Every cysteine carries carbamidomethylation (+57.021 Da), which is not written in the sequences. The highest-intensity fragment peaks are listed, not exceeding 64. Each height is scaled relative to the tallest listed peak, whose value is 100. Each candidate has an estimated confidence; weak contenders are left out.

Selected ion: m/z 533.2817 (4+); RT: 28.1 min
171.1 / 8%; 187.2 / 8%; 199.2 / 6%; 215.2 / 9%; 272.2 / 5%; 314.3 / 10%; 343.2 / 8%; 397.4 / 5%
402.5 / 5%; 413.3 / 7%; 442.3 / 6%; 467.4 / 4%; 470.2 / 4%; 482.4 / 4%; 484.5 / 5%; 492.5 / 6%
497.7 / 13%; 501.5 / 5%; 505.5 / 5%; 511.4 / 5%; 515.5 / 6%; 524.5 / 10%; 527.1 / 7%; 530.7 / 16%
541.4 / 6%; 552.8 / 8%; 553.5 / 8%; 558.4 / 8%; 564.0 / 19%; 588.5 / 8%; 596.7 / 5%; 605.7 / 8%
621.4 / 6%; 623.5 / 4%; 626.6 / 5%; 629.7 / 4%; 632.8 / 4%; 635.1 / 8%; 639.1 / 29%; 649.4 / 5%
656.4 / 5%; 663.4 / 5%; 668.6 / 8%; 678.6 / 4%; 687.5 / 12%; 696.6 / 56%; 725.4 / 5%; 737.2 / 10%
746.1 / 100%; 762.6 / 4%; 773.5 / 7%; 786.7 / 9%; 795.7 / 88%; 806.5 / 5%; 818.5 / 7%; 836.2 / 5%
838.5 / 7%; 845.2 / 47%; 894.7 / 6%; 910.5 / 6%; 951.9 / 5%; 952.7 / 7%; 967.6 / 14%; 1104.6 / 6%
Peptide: AGVDVVVVDTAHGHSQGVINR (confident, 99%)
Modified residues: none | Formula: C90H148N30O30 | Precursor error: -0.0 ppm | Share of listed intensity explained: 67% | Bonds covered: 14 of 20 | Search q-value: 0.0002 | Precursor neutral mass: 2129.098 Da | Order taken from the database: A1-D4, S15-Q16, I19-R21
Fragment matches:
- 402.5: y3 +INR
- 501.5: y4 +V
- 558.4: y5 +G
- 773.5: y7 +SQ
- 910.5: y8 +H
- 967.6: y9 +G
- 1104.6: y10 +H
- 552.8: y10 2+
- 588.5: y11 2+ +A
- 639.1: y12 2+ +T
- 696.6: y13 2+ +D
- 746.1: y14 2+ +V
- 497.7: y14 3+
- 795.7: y15 2+ +V
- 530.7: y15 3+
- 845.2: y16 2+ +V
- 564.0: y16 3+
- 894.7: y17 2+ +V
- 343.2: b4
- 442.3: b5 +V
- 272.2: y2-NH3
- 687.5: y13-H2O 2+ or y20 3+
- 737.2: y14-H2O 2+ or y14-NH3 2+
- 786.7: y15-H2O 2+ or b16 2+

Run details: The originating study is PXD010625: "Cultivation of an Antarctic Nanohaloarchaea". Cell pellet bead-beaten in RIPA buffer; proteins separated on 3-8% Tris-acetate gel, silver-stained, sliced by size range, reduced, alkylated, trypsin-digested in gel; nanoLC-MS/MS on Orbitrap Fusion Lumos. The sample: run type: fraction series; organism: Candidatus Nanohaloarchaeum antarcticus with Halorubrum lacusprofundi (enrichment co-culture); material: cells (whole cell protein extract); extract: SDS-PAGE gel slice, in-gel trypsin digest; fraction: gel slice 52-95 kDa. Cleavage enzyme: trypsin. Instrument | Orbitrap Fusion Lumos. MS2 resolution: low (0.5 m/z tolerance).